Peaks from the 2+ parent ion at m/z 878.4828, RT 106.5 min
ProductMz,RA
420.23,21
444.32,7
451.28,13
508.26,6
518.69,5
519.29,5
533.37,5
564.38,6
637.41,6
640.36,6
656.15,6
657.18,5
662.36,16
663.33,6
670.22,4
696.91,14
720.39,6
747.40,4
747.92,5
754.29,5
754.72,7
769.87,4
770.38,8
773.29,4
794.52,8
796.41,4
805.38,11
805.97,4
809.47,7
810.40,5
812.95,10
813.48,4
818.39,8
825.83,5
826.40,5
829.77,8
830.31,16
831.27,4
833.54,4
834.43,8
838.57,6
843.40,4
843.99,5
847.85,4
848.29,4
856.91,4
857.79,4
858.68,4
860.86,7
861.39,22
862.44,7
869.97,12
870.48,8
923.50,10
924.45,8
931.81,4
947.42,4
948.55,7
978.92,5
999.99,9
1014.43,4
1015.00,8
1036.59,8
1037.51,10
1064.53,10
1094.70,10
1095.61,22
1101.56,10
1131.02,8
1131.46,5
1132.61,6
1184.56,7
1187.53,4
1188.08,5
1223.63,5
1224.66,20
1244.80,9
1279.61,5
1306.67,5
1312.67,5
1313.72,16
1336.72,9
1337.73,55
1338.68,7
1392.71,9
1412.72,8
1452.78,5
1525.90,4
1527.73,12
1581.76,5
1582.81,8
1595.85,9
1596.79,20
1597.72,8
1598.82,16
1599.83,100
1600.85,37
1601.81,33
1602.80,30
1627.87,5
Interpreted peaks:
444.32 y4
720.39 y6 +FE
833.54 y7 +L
947.42 y8 +N
1094.70 y9 +F
1223.63 y10 +E
1336.72 y11 +I
420.23 b1 +(+304.21)-D
533.37 b2 +I
662.36 b3 +E
809.47 b4 +F
923.50 b5 +N
1036.59 b6 +L
1312.67 b8 +FE
1581.76 b11 +VLG
663.33 b3 isotope
Proposed peptide: (+304.21)-DIEFNLFEVLGR, probable, 90%
Mods: a TMTpro tag on the N-terminus; Calculated mass: 1754.9528 Da; Precursor error: -1.0 ppm; Cleavages seen: 8 of 11; Observed mass: 1754.951 Da; Residues whose order the peaks leave open: F7-E8, V9-G11

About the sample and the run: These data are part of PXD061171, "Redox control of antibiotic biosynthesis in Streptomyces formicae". Material from Streptomyces formicae was analysed. Conditions of this sample: material: whole-cell biomass; medium: SFM agar; time: 5 days growth. Proteins were subjected to digestion with trypsin. The measurements used Orbitrap Eclipse as the mass spectrometer and CID for fragmentation. The fragment scans are low resolution (about ±0.5 m/z).